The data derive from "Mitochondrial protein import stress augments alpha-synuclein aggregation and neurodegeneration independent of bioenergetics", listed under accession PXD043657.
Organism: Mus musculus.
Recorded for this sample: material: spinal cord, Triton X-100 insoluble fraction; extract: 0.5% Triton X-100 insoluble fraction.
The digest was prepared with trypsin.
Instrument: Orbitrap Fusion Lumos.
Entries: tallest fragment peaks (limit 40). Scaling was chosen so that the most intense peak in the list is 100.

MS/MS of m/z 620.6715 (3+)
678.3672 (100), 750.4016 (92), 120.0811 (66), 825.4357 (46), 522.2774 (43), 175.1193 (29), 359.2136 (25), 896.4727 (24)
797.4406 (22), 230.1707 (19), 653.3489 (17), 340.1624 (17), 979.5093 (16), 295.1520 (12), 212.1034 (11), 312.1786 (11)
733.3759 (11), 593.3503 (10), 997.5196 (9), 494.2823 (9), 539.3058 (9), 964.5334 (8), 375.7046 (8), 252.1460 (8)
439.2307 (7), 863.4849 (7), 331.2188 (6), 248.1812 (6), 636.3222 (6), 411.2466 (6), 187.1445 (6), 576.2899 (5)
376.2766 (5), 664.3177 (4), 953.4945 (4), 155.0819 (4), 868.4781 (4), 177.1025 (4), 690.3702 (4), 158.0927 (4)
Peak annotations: 175.1193 [y1] | 312.1786 [y2] | 411.2466 [y3] | 539.3058 [y4] | 653.3489 [y5] | 750.4016 [y6] | 375.7046 [y6++] | 863.4849 [y7] | 964.5334 [y8] | 359.2136 [b1] | 522.2774 [b2] | 678.3672 [b4] | 825.4357 [b5] | 896.4727 [b6] | 997.5196 [b7] | 158.0927 [y1-NH3] | 295.1520 [y2-NH3] | 636.3222 [y5-NH3] | 733.3759 [y6-NH3] | 979.5093 [b7-H2O] | 331.2188 [a1] | 494.2823 [a2] | 593.3503 [a3] | 797.4406 [a5] | 868.4781 [a6] | 212.1034 [PN internal] | 340.1624 [PNQ internal] | 439.2307 [PNQV internal] | 576.2899 [PNQVH internal] | 120.0811 [imm F] | 230.1707 [tag ion]
Best match: [TMT6plex]-EYVGFATLPNQVHR
Estimated probability: 0.99
PTMs: a TMT 6/10/11-plex tag on the N-terminus
Chemical formula: C82[13C]4H131N22[15N]O23
Theoretical neutral mass: 1858.9893 Da
Error: +1.8 ppm
Bonds covered: 12 of 13
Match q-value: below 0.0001
Protein: Septin-4 (Septin4, P28661)
Order taken from the database: V3-G4